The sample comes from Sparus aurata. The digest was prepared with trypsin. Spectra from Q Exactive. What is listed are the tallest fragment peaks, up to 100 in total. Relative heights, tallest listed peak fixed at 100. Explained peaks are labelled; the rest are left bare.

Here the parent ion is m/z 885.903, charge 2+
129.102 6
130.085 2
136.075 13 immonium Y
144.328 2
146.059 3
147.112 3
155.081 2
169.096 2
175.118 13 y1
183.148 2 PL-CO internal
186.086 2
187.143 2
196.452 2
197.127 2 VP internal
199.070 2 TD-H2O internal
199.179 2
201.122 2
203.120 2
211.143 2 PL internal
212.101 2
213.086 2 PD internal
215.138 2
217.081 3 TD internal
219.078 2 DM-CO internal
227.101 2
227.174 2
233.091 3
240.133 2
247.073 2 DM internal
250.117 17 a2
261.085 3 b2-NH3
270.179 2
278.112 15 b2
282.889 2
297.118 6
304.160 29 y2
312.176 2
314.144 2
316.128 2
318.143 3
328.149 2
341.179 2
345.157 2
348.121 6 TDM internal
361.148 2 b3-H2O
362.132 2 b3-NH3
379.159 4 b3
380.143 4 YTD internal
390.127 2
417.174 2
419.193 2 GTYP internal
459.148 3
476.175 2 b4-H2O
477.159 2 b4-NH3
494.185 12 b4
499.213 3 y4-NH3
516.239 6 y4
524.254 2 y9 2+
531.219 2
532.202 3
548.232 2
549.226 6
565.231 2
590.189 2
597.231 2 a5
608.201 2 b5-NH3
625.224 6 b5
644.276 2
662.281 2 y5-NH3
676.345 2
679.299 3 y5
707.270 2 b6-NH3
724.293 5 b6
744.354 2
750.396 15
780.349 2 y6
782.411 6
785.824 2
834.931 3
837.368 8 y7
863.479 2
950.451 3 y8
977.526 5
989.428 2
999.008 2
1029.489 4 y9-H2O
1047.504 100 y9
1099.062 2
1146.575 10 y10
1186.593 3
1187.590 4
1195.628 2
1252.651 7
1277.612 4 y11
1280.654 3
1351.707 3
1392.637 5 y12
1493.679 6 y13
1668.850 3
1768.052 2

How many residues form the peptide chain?
15 residues.

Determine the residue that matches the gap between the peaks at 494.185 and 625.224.
The residue matching the gap of 131.039 is methionine (M), residue mass 131.040.

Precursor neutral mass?
The expression (m/z − 1.00728) × 2 evaluates to 1769.791 Da.

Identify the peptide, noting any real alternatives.
NYTDMVPLGTYPDER
How sure: near certain, 99%
Next best: none